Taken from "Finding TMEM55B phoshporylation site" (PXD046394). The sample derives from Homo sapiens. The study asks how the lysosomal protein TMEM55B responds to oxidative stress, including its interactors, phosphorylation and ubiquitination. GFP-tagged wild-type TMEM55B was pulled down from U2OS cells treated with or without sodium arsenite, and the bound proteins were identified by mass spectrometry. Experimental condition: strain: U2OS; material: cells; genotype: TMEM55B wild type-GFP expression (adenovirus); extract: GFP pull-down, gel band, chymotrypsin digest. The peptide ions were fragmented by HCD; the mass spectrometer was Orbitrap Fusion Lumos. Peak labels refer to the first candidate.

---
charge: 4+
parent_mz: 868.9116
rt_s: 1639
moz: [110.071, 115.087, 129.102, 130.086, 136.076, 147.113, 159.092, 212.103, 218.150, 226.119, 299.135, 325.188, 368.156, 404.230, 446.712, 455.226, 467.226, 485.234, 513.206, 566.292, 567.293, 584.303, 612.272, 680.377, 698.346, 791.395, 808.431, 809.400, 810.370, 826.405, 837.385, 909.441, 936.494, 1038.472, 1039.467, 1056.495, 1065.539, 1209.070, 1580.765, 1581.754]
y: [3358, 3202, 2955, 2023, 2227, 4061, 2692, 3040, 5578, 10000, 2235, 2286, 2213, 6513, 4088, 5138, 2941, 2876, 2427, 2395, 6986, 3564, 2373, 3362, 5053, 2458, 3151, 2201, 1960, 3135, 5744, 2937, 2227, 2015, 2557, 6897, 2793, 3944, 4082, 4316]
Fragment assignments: 147.11 y1 +K; 218.15 y2 +A; 404.23 y3 +W; 567.29 y4 +Y; 680.38 y5 +L; 808.43 y6 +Q; 936.49 y7 +Q; 1065.54 y8 +E; 1580.77 y13; 1209.07 y21^2+; 485.23 b5; 584.30 b6 +V; 698.35 b7 +N; 826.41 b8 +Q; 1056.50 b10 +TE; 129.10 y1-18; 130.09 y1-17; 467.23 b5-18; 566.29 b6-18; 909.44 b9-18; 1039.47 b10-17; 212.10 int(PN); 226.12 int(PQ); 299.14 int(PNS); 325.19 int(PQV); 110.07 immonium H; 136.08 immonium Y; 159.09 immonium W
Rank 1: VPNSSVNQTEPQVSSSHNPTSTEEQQLYWAK
Reliability: fairly confident, 90%
Also possible: PVNSSVNQTEPQVSSSHNPTSTEEQQLYWAK, doubtful, 10%
These differ by one swap of neighbours.
Elemental formula: C148H226N42O55
Calculated mass: 3471.6179 Da
Bonds covered: 14 of 30
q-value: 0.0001
Precursor neutral mass: 3471.617 Da